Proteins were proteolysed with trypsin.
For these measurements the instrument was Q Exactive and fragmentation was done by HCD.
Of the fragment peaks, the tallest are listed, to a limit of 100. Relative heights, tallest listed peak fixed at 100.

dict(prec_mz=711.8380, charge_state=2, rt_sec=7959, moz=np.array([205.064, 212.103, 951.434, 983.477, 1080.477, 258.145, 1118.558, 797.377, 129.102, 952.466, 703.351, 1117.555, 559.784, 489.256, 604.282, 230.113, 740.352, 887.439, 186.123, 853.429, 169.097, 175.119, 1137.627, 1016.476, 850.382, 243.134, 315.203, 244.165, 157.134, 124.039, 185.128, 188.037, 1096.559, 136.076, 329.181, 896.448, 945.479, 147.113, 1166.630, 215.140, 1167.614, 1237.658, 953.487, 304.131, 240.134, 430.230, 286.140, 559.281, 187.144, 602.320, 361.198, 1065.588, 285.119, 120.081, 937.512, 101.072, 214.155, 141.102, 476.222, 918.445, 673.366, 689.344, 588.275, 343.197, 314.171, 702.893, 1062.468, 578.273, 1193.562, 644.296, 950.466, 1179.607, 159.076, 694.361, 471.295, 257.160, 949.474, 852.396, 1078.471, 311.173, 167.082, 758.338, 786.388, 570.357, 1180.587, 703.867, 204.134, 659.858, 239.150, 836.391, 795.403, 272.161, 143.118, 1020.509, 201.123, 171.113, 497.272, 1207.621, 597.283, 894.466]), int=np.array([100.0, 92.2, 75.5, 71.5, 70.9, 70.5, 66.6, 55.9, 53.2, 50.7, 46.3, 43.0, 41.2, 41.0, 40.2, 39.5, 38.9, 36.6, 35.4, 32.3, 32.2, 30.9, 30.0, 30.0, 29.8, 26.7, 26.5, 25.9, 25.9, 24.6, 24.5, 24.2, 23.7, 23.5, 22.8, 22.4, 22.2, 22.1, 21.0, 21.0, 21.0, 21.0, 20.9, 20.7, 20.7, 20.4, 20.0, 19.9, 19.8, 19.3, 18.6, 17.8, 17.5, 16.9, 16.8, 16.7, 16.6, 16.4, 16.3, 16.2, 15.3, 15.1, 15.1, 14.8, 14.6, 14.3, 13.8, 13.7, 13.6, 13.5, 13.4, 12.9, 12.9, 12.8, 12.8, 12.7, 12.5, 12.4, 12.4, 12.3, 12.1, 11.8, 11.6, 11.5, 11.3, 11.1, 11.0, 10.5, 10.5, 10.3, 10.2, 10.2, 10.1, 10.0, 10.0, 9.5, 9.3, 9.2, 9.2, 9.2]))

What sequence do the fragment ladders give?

The precursor appears at m/z 711.8380 with charge 2+; its neutral mass is 1421.661 Da.

Take water plus a proton (19.018) as the start and read the y series from the C-terminus:
y1 175.119: +156.101 = R
y2 361.198: +186.079 = W
y 489.256: +128.058 = a gap that may be Q, or A + G (this step gives no order)
y 604.282: +115.026 = D
y 703.351: +99.069 = V
y 850.382: +147.031 = M(+15.99)
y 951.434: +101.052 = T
y 1080.477: +129.043 = E
y 1193.562: +113.085 = L/I
Last y -> MH+ (whole peptide): 229.11 = a gap that may be Q + T (this step gives no order)

b ladder, starting at 1.007 for a proton, read from the N-terminus:
b2 159.076: +158.069 = a gap that may be A + S, or G + T (this step gives no order)
b3 230.113: +71.037 = A
b4 343.197: +113.084 = L/I
b 1062.468: +719.271 = a gap, not read here
Mass difference, last b ion to MH+ minus H2O: 342.19 = a gap that may be R + W (this step gives no order)

These steps get as far as {158.069}ALETM(ox)VD{128.058}WR, leaving the gaps open. Any L could be I.

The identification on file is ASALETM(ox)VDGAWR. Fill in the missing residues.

The gap of 158.069 is AS, calculated 158.069.
The gap of 128.058 is GA, calculated 128.059.
Peptide mass: 1421.661 Da (calculated).

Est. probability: 0.99
Identified fragments: 159.076 is b2, 175.119 is y1, 212.103 is b3-H2O, 230.113 is b3, 272.161 is int(SAL), 314.171 is int(ALE), 315.203 is a4, 343.197 is b4, 361.198 is y2, 476.222 is y8 2+, 489.256 is y4, 588.275 is y10-H2O 2+, 597.283 is y10 2+, 604.282 is y5, 703.351 is y6, 786.388 is y7-CH4SO, 850.382 is y7, 887.439 is y8-CH4SO, 951.434 is y8, 1016.476 is y9-CH4SO, 1062.468 is b11, 1080.477 is y9, 1193.562 is y10